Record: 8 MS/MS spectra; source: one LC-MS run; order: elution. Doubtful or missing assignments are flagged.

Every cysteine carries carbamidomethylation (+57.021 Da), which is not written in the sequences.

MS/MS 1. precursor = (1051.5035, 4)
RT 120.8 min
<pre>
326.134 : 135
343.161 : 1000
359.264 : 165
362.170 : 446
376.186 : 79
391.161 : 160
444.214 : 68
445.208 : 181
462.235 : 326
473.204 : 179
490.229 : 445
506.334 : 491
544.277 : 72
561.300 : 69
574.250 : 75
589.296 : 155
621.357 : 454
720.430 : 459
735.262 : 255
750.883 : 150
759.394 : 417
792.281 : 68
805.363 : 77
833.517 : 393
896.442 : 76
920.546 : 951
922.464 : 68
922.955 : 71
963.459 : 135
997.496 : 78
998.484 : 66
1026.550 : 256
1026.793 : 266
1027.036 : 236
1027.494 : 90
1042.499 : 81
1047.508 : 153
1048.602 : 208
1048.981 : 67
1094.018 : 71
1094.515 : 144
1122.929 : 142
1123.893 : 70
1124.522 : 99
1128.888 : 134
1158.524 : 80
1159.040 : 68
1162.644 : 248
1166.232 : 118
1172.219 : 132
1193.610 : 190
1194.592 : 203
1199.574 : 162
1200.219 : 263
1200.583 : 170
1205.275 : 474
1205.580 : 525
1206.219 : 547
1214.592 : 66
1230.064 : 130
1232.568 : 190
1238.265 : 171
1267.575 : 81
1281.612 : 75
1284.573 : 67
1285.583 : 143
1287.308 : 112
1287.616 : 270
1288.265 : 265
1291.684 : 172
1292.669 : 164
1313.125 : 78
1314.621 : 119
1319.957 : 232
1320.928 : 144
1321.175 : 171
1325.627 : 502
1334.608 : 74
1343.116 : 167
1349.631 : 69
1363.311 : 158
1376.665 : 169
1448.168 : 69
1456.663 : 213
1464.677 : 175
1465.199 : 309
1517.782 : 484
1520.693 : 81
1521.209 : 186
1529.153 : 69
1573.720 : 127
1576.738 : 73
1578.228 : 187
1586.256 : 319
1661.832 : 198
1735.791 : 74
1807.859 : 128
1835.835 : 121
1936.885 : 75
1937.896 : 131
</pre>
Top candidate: VQDFVTENVELCQPDKIHICDGSPEENQSLVDFLVK as its M+1 isotope
Assignment confidence: outside chance
Alternatives: VQDFVTENVELCQ(+0.98)PDKIHICDGSPEENQSLVDFLVK - outside chance; VQDFVTEN(+0.98)VELCQPDKIHICDGSPEENQSLVDFLVK - outside chance
Fragment ions (first sequence): b3-NH3 at 326.134, b3 at 343.161, y3 at 359.264, int(DFV) at 362.170, int(DFL) at 376.186, int(QDF) at 391.161, a4 at 462.235, b4-NH3 at 473.204, b4 at 490.229, y4 at 506.334, a5 at 561.300, b5 at 589.296, y5 at 621.357, y6 at 720.430, y13-NH3++ at 750.883, y13++ at 759.394, y7 at 833.517, y8 at 920.546, y9 at 1048.602, y19++ at 1094.018, y19++ iso1 at 1094.515, y10 at 1162.644, y32+++ at 1238.265, y11 at 1291.684, y34+++ at 1325.627, b23-NH3++ at 1334.608, b23++ at 1343.116, y25++ at 1464.677, y13 at 1517.782, b26++ at 1520.693, y27-H2O++ at 1576.738, y15 at 1661.832, y17 at 1936.885, y17 iso1 at 1937.896

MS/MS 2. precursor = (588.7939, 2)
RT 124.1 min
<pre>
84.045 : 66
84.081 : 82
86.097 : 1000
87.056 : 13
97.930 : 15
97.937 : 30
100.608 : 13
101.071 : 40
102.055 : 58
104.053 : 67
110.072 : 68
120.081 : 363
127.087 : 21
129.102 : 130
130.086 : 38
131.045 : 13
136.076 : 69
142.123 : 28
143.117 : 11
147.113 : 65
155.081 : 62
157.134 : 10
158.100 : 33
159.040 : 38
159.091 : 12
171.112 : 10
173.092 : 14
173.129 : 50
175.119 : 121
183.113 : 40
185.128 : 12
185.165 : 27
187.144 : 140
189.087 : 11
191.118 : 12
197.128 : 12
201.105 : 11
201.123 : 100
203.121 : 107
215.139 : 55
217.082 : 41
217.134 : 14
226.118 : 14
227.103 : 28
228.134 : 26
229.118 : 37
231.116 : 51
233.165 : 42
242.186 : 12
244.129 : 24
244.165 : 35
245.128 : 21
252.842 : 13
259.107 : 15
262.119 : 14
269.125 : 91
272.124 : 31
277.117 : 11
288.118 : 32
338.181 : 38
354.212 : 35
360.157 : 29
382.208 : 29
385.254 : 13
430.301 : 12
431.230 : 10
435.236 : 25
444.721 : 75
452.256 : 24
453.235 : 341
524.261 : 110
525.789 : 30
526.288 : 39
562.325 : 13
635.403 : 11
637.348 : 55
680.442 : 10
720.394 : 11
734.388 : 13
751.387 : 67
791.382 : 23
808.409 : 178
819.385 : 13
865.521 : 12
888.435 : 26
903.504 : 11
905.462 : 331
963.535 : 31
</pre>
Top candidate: (+43.01)-DLPGNLWYR
Assignment confidence: probable
Chemical formula: C54H77N15O15
Mass error: +0.8 ppm
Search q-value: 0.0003
Fragment ions: immonium L/I at 86.097, immonium N at 87.056, int(PG-CO) at 127.087, a1 at 131.045, immonium Y at 136.076, int(PG) at 155.081, b1 at 159.040, immonium W at 159.091, y1 at 175.119, int(NL) at 228.134, a2 at 244.129, int(PGN) at 269.125, b2 at 272.124, y2 at 338.181, int(LPGN) at 382.208, y7-NH3++ at 444.721, y7++ at 453.235, y3 at 524.261, y4 at 637.348, y5 at 751.387, y6-NH3 at 791.382, y6 at 808.409, y7-NH3 at 888.435, y7 at 905.462

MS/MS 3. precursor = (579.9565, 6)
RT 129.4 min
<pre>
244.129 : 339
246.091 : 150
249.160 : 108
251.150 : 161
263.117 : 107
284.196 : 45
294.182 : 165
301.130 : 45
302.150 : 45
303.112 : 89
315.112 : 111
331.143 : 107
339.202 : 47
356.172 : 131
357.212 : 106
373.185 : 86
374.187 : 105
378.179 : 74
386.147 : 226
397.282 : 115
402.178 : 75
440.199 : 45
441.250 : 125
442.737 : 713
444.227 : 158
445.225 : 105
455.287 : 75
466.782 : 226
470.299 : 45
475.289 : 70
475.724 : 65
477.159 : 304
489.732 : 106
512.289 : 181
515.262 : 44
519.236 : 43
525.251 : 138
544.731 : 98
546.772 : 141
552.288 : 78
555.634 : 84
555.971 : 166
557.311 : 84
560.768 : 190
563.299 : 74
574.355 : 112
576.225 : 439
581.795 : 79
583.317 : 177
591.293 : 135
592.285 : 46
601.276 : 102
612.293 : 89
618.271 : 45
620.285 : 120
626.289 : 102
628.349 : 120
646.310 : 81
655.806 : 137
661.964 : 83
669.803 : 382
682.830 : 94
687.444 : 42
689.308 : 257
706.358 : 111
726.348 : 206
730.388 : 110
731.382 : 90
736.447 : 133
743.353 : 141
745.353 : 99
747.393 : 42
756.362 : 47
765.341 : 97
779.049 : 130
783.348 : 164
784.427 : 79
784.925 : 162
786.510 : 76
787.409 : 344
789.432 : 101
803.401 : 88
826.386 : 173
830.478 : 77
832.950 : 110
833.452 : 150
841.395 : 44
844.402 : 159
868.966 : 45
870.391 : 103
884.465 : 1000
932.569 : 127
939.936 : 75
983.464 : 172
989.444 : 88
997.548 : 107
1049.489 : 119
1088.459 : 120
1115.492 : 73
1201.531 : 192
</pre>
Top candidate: ELFAHYTYLSMAAHFGRDDIHLPGFAAFFK as its M+2 isotope
Assignment confidence: probable
Chemical formula: C166H230N40O41S
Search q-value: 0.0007
Fragment ions: y2 at 294.182, int(PGF) at 302.150, int(FAH) at 356.172, int(PGFA) at 373.185, int(HYT) at 402.178, y3 at 441.250, y8++ at 442.737, y4 at 512.289, int(FAHY) at 519.236, b9-H2O++ at 560.768, y5 at 583.317, int(PGFAAF) at 591.293, b11-H2O++ at 669.803, y19+++ at 706.358, y6 at 730.388, b6-H2O at 743.353, y21+++ at 779.049, y7 at 787.409, b7-H2O at 844.402, y8 at 884.465, y9 at 997.548

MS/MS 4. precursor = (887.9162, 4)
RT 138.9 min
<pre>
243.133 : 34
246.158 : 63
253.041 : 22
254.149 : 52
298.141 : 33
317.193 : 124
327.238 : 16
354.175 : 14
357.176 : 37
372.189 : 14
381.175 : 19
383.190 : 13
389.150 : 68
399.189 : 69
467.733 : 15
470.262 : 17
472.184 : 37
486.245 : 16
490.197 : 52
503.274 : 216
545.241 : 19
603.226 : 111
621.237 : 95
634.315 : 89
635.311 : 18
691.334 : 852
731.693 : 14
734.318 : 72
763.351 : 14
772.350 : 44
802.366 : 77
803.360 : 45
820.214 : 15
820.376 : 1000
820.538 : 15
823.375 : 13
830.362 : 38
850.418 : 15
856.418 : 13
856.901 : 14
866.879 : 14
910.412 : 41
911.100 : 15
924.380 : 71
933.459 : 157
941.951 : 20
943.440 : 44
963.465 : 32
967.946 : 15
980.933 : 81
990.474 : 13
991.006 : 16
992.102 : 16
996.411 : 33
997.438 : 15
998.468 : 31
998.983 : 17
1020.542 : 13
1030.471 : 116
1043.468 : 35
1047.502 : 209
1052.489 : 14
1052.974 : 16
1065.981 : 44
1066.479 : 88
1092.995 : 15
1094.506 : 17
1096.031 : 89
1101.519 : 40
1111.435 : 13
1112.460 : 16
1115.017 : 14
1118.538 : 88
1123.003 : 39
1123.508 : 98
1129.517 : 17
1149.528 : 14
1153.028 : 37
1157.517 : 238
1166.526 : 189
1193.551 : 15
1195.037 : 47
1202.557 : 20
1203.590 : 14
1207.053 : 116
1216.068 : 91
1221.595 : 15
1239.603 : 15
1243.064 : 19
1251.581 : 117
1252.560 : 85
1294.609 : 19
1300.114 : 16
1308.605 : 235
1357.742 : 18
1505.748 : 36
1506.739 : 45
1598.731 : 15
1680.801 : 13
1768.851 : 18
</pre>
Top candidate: DLCTTIDFDPDKAM(+15.99)GHIVAGGTVANIEGMWAAR
Assignment confidence: outside chance
Fragment ions: int(IE) at 243.133, y2 at 246.158, y3 at 317.193, int(NIE) at 357.176, b3 at 389.150, b4-H2O at 472.184, y4-NH3 at 486.245, b4 at 490.197, y4 at 503.274, y5 at 634.315, y6 at 691.334, y7-H2O at 802.366, y7-NH3 at 803.360, y7 at 820.376, y8 at 933.459, y9-NH3 at 1030.471, y9 at 1047.502, y10-NH3 at 1101.519, y10 at 1118.538, b22-H2O++ at 1157.517, b22++ at 1166.526, b23-H2O++ at 1207.053, b23++ at 1216.068, b24-NH3++ at 1243.064, b24++ at 1251.581, b25++ at 1308.605

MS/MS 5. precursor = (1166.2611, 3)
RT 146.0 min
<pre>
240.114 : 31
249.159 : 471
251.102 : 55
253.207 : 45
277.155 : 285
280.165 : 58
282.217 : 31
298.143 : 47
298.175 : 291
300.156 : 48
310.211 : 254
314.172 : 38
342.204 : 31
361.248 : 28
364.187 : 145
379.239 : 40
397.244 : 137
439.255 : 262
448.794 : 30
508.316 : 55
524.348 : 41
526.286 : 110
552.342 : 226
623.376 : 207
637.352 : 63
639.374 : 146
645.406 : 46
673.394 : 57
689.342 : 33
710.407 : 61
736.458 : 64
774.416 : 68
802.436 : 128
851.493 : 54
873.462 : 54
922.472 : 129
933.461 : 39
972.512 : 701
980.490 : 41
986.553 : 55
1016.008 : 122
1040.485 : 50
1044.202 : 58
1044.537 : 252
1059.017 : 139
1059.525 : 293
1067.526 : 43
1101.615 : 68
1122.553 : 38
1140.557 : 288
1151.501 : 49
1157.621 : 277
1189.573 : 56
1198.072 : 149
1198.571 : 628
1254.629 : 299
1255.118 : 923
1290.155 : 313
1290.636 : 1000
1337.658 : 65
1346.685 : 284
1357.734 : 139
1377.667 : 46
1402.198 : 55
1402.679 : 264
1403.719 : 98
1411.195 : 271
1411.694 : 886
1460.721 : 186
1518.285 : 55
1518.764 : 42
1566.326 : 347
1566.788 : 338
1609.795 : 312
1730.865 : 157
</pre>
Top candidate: LYSPLVELALDYSADLEEDSIGKPTHEFTLK as its M+3 isotope
Assignment confidence: secure
Chemical formula: C159H245N35O53
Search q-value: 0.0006
Fragment ions: a2 at 249.159, b2 at 277.155, int(SPL-H2O) at 280.165, int(SPL) at 298.175, int(ALD) at 300.156, int(PLV) at 310.211, int(ELA) at 314.172, int(LVE) at 342.204, y3 at 361.248, b3 at 364.187, int(SPLV) at 397.244, int(PLVE) at 439.255, y4 at 508.316, int(PLVEL) at 552.342, int(PLVELA) at 623.376, y5 at 637.352, b6 at 673.394, y6 at 774.416, b7 at 802.436, y16++ at 922.472, y8 at 972.512, b9 at 986.553, y28+++ at 1044.202, y28+++ iso1 at 1044.537, y19++ at 1059.017, y19++ iso1 at 1059.525, y20++ at 1140.557, y10 at 1157.621, y21-NH3++ at 1189.573, y21++ at 1198.072, y21++ iso1 at 1198.571, y22++ at 1254.629, y24-H2O++ at 1337.658, y24++ at 1346.685, y12 at 1357.734, y25-H2O++ at 1402.198, y25-NH3++ at 1402.679, y25++ at 1411.195, y25++ iso1 at 1411.694, y26++ at 1460.721, y15 at 1730.865

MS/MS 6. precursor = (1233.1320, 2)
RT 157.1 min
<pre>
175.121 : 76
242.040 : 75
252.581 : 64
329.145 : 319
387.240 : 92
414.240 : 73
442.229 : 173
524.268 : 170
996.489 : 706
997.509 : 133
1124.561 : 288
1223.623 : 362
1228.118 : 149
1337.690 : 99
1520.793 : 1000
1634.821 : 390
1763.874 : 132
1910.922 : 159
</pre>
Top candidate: VDNILFENPSIVQPFLDYWR
Assignment confidence: secure
Chemical formula: C117H169N27O32
Mass error: +2.7 ppm
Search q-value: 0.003
Fragment ions: y1 at 175.121, b3 at 329.145, b4 at 442.229, y3 at 524.268, y7 at 996.489, y8 at 1124.561, y9 at 1223.623, y12 at 1520.793, y13 at 1634.821, y14 at 1763.874, y15 at 1910.922

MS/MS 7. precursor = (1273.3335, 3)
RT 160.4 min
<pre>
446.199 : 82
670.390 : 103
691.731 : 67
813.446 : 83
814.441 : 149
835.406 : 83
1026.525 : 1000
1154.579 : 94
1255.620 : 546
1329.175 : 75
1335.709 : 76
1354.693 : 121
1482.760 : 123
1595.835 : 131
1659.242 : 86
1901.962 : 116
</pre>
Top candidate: LEFPSFNPNSFKPGLLFDAVLQVTQPDGSPLSPTR as its M+2 isotope
Assignment confidence: probable
Chemical formula: C176H267N43O52
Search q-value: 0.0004
Fragment ions: y6 at 670.390, y8 at 814.441, b7 at 835.406, y10 at 1026.525, y11 at 1154.579, y12 at 1255.620, y13 at 1354.693, y14 at 1482.760, y15 at 1595.835

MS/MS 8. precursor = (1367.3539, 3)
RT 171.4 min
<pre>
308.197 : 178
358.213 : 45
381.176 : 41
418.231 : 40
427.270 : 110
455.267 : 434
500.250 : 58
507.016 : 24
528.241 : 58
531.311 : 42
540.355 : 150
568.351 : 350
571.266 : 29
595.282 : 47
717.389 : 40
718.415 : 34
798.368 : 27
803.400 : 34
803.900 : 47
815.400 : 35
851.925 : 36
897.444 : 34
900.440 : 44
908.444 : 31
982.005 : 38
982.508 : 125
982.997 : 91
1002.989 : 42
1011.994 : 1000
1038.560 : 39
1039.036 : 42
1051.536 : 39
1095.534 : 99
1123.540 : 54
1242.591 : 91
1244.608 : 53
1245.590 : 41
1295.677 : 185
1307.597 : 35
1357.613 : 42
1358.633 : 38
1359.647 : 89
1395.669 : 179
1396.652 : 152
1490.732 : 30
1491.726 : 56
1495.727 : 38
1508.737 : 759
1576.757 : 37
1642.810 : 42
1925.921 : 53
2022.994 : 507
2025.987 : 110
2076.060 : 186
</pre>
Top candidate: DDNLLMLVHSQELPPIFIPPDAFGTTLYNEWLAEAK as its M+2 isotope
Assignment confidence: probable
Chemical formula: C190H285N43O56S
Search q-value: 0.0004
Fragment ions: int(LPP) at 308.197, int(LLM) at 358.213, int(PPDA) at 381.176, y4 at 418.231, int(PPIF) at 455.267, int(EWLA) at 500.250, int(PPDAF) at 528.241, y5 at 531.311, int(PPIFI) at 568.351, b5 at 571.266, y6 at 717.389, b7-NH3 at 798.368, b14++ at 803.400, b14++ iso1 at 803.900, b7 at 815.400, b15++ at 851.925, b8-NH3 at 897.444, b17++ at 982.005, b17++ iso1 at 982.508, y18-H2O++ at 1002.989, y18++ at 1011.994, b18++ at 1038.560, b9 at 1051.536, y9 at 1123.540, y23++ at 1295.677, b12 at 1395.669, b13-H2O at 1490.732, b13-NH3 at 1491.726, y13 at 1495.727, b13 at 1508.737, y14 at 1642.810, y17 at 1925.921, y18 at 2022.994, b18 at 2076.060

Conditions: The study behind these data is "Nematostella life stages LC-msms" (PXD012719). The sample was sourced from Nematostella vectensis. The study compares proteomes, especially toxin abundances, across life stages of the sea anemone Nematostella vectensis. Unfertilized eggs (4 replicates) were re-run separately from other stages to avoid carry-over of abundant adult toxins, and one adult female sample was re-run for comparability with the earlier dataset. Proteins were digested with trypsin. MS instrument: Q Exactive | fragmentation: HCD.